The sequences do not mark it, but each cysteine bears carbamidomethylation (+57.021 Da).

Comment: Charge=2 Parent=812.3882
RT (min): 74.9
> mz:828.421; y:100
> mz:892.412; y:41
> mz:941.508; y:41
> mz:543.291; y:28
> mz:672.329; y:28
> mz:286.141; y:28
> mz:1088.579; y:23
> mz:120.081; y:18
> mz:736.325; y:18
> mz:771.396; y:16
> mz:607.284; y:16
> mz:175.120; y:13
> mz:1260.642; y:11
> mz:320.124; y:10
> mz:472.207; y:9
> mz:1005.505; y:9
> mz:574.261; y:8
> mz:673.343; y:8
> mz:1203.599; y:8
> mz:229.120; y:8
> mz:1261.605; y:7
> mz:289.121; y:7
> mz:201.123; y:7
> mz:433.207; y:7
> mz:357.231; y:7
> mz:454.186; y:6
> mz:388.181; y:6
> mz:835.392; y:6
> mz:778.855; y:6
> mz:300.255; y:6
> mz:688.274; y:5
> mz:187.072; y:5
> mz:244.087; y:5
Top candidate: ADLGDFLGVEGEVM[Oxidation]R [almost certain]
Modifications: oxidation on M14
Theoretical neutral mass: 1622.7610 Da
Share of listed intensity explained: 82%
Bond coverage: 8 of 14
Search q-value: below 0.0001
Source protein: Lysine--tRNA ligase (lysS, Q04LI2)
Residues: 110-124
Species: Streptococcus pneumoniae
Neutral mass: 1622.762 Da
Order not fixed by the main ion series: A1-D2, L3-D5, G11-M14
Identified fragments:
> mz:828.421; y:100; annotation:y8-CH4SO
> mz:892.412; y:41; annotation:y8
> mz:941.508; y:41; annotation:y9-CH4SO
> mz:543.291; y:28; annotation:y5-CH4SO
> mz:672.329; y:28; annotation:y6-CH4SO
> mz:286.141; y:28; annotation:internal DLG
> mz:1088.579; y:23; annotation:y10-CH4SO
> mz:120.081; y:18; annotation:imm(F)
> mz:736.325; y:18; annotation:y6
> mz:771.396; y:16; annotation:y7-CH4SO
> mz:607.284; y:16; annotation:y5
> mz:175.120; y:13; annotation:y1
> mz:1260.642; y:11; annotation:?
> mz:320.124; y:10; annotation:internal GDF
> mz:472.207; y:9; annotation:b5
> mz:1005.505; y:9; annotation:y9
> mz:574.261; y:8; annotation:?
> mz:673.343; y:8; annotation:?
> mz:1203.599; y:8; annotation:y11-CH4SO
> mz:229.120; y:8; annotation:?
> mz:1261.605; y:7; annotation:?
> mz:289.121; y:7; annotation:?
> mz:201.123; y:7; annotation:?
> mz:433.207; y:7; annotation:internal LGDF
> mz:357.231; y:7; annotation:?
> mz:454.186; y:6; annotation:b5-H2O
> mz:388.181; y:6; annotation:?
> mz:835.392; y:6; annotation:y7
> mz:778.855; y:6; annotation:?
> mz:300.255; y:6; annotation:?
> mz:688.274; y:5; annotation:?
> mz:187.072; y:5; annotation:b2
> mz:244.087; y:5; annotation:?

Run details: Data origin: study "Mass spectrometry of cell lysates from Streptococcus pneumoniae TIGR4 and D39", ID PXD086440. Species listed for the study: Streptococcus pneumoniae TIGR4 and Streptococcus pneumoniae D39. Sample details: strain: TIGR4; genotype: wild type; material: cell lysate; extract: size-exclusion fractions 4-5, >10 kDa, SDS-PAGE band. Proteins were subjected to digestion with trypsin. Tandem mass spectra were obtained on Q Exactive HF.